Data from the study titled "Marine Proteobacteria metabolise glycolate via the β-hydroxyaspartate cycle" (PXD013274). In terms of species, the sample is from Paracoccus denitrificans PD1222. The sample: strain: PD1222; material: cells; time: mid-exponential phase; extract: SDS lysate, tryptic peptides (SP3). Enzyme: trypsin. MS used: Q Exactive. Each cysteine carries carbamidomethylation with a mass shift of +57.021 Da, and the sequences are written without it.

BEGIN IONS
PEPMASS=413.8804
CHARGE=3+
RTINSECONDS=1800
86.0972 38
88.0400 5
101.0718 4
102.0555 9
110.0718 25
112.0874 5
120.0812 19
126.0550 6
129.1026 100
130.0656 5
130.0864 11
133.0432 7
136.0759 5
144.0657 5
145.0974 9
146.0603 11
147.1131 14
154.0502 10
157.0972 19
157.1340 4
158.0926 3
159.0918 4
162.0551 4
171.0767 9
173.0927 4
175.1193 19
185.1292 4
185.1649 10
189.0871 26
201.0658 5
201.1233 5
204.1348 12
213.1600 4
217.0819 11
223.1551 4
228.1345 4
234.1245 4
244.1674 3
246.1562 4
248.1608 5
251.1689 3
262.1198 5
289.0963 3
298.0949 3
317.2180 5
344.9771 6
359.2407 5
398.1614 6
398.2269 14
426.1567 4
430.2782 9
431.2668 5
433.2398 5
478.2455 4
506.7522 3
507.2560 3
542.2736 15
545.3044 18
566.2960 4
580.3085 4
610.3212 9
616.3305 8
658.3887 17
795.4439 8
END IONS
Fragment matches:
ion	m/z
y1	175.1193
y2	246.1562
y3	359.2407
y4	430.2782
y5	545.3044
y6	658.3887
y7	795.4439
y7²⁺	398.2269
y8²⁺	478.2455
y9²⁺	506.7522
y10²⁺	542.2736
b2	157.0972
b3	228.1345
y1-NH3	158.0926
a2	129.1026
int(AL-CO)	157.1340
int(AL)	185.1292
int(AGC)	289.0963
int(CH)	298.0949
int(AGCH)	426.1567
imm. L/I	86.0972
imm. D	88.0400
imm. H	110.0718
imm. R-NH3	112.0874
imm. C(cam)	133.0432
y9²⁺ 13C	507.2560
Suggested sequence: GVAGCHIDALAR [99%]
Mods: only the fixed ones | Elemental formula: C51H86N18O16S | Calculated mass: 1238.6190 Da | Source protein: Peptidase M24 (Pden_2193, A1B441) | Position in protein: 453-464 | Protein's organism: Paracoccus denitrificans | Precursor neutral mass: 1238.619 Da | Stretches of unproven order: G1-V2